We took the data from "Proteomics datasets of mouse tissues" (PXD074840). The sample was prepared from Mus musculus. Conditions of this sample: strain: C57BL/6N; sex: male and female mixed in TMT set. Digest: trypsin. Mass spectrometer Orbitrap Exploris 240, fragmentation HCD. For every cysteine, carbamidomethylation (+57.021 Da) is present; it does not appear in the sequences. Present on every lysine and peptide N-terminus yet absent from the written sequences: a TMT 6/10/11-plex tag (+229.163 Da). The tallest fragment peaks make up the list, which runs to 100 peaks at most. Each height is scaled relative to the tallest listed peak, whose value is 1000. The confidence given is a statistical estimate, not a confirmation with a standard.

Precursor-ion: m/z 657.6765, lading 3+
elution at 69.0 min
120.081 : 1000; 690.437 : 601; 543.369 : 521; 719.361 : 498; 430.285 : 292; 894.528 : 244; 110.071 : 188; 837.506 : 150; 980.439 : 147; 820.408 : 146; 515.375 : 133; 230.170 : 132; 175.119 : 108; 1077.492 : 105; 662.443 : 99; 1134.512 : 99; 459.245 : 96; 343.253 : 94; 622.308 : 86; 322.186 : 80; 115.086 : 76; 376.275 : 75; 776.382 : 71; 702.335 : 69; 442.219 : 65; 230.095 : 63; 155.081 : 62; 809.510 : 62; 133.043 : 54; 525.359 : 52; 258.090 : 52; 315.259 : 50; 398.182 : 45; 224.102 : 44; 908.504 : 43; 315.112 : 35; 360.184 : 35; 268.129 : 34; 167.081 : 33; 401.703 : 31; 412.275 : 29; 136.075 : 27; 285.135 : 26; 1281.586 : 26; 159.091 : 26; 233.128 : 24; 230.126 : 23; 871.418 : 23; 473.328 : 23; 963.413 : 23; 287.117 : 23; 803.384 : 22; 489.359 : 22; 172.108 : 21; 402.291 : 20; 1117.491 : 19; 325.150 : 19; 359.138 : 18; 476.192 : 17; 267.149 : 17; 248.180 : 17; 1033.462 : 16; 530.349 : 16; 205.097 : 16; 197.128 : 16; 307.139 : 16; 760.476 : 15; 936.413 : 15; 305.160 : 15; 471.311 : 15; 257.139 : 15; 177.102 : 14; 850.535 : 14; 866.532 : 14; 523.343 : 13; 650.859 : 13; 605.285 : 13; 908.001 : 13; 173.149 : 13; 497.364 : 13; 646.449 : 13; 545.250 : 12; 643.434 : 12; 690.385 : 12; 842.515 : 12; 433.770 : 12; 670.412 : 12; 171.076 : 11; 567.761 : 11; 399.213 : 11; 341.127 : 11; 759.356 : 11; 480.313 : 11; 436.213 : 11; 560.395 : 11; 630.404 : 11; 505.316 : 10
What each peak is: 175.119 is y1 +R | 322.186 is y2 +F | 459.245 is y3 +H | 230.126 is y3 2+ | 622.308 is y4 +Y | 719.361 is y5 +P | 360.184 is y5 2+ | 820.408 is y6 +T | 980.439 is y7 +C | 1077.492 is y8 +P | 1134.512 is y9 +G | 567.761 is y9 2+ | 1281.586 is y10 +F | 343.253 is b1 +L | 430.285 is b2 +S | 543.369 is b3 +I | 690.437 is b4 +F | 837.506 is b5 +F | 894.528 is b6 +G | 305.160 is y2-NH3 | 442.219 is y3-NH3 | 605.285 is y4-NH3 | 702.335 is y5-NH3 | 803.384 is y6-NH3 | 401.703 is y6-H2O 2+ | 963.413 is y7-NH3 | 1117.491 is y9-NH3 | 412.275 is b2-H2O | 525.359 is b3-H2O | 315.259 is a1 | 402.291 is a2 | 515.375 is a3 | 662.443 is a4 | 809.510 is a5 | 866.532 is a6 | 155.081 is int GP | 177.102 is int FG-CO | 205.097 is int FG | 230.095 is int PC-CO | 257.139 is int HF-CO | 258.090 is int PC | 285.135 is int HF | 315.112 is int GPC | 341.127 is int PCT-H2O | 359.138 is int PCT | 398.182 is int PYH | 545.250 is int PYHF | 110.071 is immonium H | 120.081 is immonium F | 133.043 is immonium C(cam) | 136.075 is immonium Y | 230.170 is whole tag
Best hit: LSIFFGPCTPYHFR
Confidence: very high, 99%
Modified residues: only the fixed ones
Precursor mass error: +0.1 ppm
Explained intensity: 86%
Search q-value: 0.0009
Precursor neutral mass: 1970.008 Da
Order not shown by the fragments: none